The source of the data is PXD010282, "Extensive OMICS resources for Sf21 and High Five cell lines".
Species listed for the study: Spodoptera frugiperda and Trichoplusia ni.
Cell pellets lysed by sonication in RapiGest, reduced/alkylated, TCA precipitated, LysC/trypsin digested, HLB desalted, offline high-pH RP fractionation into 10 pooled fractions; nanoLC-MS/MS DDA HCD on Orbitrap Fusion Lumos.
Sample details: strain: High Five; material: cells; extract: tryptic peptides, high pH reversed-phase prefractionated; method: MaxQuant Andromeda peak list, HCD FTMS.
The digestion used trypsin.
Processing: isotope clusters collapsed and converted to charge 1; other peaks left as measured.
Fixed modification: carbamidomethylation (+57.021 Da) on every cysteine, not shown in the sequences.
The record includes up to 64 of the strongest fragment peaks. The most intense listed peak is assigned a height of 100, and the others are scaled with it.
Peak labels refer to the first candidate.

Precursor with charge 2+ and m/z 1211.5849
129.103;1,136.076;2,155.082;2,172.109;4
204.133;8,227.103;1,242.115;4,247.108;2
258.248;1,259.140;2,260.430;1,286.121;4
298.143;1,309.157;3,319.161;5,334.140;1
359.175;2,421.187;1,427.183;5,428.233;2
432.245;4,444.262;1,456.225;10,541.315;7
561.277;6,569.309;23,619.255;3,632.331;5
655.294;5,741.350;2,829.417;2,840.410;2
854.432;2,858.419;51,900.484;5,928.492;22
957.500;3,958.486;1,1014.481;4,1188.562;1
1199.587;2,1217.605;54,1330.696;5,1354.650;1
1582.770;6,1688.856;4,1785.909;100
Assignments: y2 +GK (204.133), y3 +D (319.161), y4 +L (432.245), y6 +AE (632.331), y8 +PE (858.419), y9 +V (957.500), y11 +PY (1217.605), y12 +L (1330.696), y15 +PNF (1688.856), y16 +P (1785.909), y1-H2O (129.103), y8-H2O (840.410), y11-H2O (1199.587), b2-H2O (247.108), b3-H2O (334.140), b6-H2O (619.255), internal-PG (155.082), internal-PE (227.103), internal-SPG (242.115), internal-PGM (286.121), internal-PPN (309.157), internal-PEAE (427.183), internal-PPNF (456.225), internal-PPNFL (569.309), internal-PEAELD (655.294), Imm-Y (136.076)
Top candidate: YTSPGMPPNFLPYVPEAELDGK
Estimated probability: 0.99
Modified residues: none
Chemical formula: C112H164N24O34S
Error: -0.4 ppm
Cleavages seen: 10 of 21
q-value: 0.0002
From protein: Asparagine synthetase [glutamine-hydrolyzing] (LOC113495260, A0A7E5VN03)
Protein's organism: Trichoplusia ni
Residues the ladder does not order: Y1-M6, P8-F10, P12-Y13, P15-E16, A17-E18, G21-K22